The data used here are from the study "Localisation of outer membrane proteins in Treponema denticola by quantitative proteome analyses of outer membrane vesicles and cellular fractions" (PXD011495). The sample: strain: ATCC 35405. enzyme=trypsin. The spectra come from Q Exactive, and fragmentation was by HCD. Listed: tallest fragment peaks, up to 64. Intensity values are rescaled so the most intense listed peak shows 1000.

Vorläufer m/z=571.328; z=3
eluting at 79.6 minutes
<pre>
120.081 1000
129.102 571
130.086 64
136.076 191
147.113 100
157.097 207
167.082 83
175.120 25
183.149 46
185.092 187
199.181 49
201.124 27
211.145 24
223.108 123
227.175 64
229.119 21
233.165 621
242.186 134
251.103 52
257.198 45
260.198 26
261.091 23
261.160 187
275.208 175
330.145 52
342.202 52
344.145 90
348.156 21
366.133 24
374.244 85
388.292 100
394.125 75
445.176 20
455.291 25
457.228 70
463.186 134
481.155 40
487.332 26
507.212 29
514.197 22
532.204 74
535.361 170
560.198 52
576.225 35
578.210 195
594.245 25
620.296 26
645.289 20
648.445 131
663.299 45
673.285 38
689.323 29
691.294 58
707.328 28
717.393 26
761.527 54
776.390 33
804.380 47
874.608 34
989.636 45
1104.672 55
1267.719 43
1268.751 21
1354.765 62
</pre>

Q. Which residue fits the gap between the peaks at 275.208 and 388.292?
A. The peaks are 113.084 apart, matching leucine or isoleucine (L/I) with residue mass 113.084.

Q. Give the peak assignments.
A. y1+ (147.113) | y2+ (275.208) | y3+ (388.292) | y4+ (535.361) | y5+ (648.445) | y6+ (761.527) | y7+ (874.608) | y8+ (989.636) | y9+ (1104.672) | y11+ (1354.765) | b2+ (261.160) | y1-H2O+ (129.102) | y1-NH3+ (130.086) | y2-H2O+ (257.198) | a2+ (233.165) | int PS-CO (157.097) | int PS-H2O (167.082) | int PS (185.092) | int LL-CO (199.181) | int DL-CO (201.124) | int SY-CO (223.108) | int LL (227.175) | int DL (229.119) | int LK (242.186) | int SY (251.103) | int PSY-H2O (330.145) | int DLL (342.202) | int DDL (344.145) | int PSY (348.156) | int LLF (374.244) | int YDD (394.125) | int DDLL (457.228) | int PSYD (463.186) | int SYDD (481.155) | int YDDL (507.212) | int PSYDD (578.210) | int PSYDDL (691.294) | imm. F (120.081) | imm. Y (136.076)

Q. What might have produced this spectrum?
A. IFPSYDDLLLFLKK - very high

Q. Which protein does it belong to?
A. Uncharacterized protein (TDE_2416, Q73JK2), residues 91 to 104.

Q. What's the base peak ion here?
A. m/z 120.081 = imm. F; the immonium ion of phenylalanine.